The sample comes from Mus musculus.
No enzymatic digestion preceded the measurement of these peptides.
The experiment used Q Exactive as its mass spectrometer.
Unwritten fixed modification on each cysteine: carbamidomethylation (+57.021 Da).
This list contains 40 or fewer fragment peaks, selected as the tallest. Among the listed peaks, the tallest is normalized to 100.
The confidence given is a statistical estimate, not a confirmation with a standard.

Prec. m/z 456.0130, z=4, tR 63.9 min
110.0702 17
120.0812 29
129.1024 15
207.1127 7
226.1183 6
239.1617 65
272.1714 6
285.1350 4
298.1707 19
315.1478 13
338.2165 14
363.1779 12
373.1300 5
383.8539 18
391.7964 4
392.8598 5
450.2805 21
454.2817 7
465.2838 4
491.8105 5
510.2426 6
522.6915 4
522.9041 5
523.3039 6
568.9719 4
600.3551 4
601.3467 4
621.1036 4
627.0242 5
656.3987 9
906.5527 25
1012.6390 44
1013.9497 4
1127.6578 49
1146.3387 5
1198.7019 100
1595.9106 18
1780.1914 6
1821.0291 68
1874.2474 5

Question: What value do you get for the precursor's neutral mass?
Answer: Neutral mass = 4 × (m/z − 1.00728) = 1820.023 Da.

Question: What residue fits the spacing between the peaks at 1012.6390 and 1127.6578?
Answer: Taking the difference yields 115.0188, in agreement with aspartate (D), residue mass 115.0269.

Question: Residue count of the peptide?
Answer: A total of 15 residues.

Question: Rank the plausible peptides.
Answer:
* PQHFIADLSKKQRPR	very strong

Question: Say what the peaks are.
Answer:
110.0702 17 immonium H
120.0812 29 immonium F
129.1024 15 unknown
207.1127 7 unknown
226.1183 6 b2
239.1617 65 unknown
272.1714 6 y2
285.1350 4 internal HF
298.1707 19 unknown
315.1478 13 unknown
338.2165 14 y8(3+)
363.1779 12 b3
373.1300 5 unknown
383.8539 18 unknown
391.7964 4 unknown
392.8598 5 unknown
450.2805 21 y7(2+)
454.2817 7 unknown
465.2838 4 unknown
491.8105 5 unknown
510.2426 6 b4
522.6915 4 unknown
522.9041 5 unknown
523.3039 6 unknown
568.9719 4 unknown
600.3551 4 unknown
601.3467 4 unknown
621.1036 4 unknown
627.0242 5 unknown
656.3987 9 y11(2+)
906.5527 25 unknown
1012.6390 44 y8
1013.9497 4 unknown
1127.6578 49 y9
1146.3387 5 unknown
1198.7019 100 y10
1595.9106 18 y13
1780.1914 6 unknown
1821.0291 68 p
1874.2474 5 unknown

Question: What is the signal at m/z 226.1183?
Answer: mz=226.1183; ion=b2; description=the first 2 residues (PQ), charge 1+

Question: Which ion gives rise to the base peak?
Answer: m/z 1198.7019 represents y10, namely the last 10 residues (ADLSKKQRPR), charge 1+.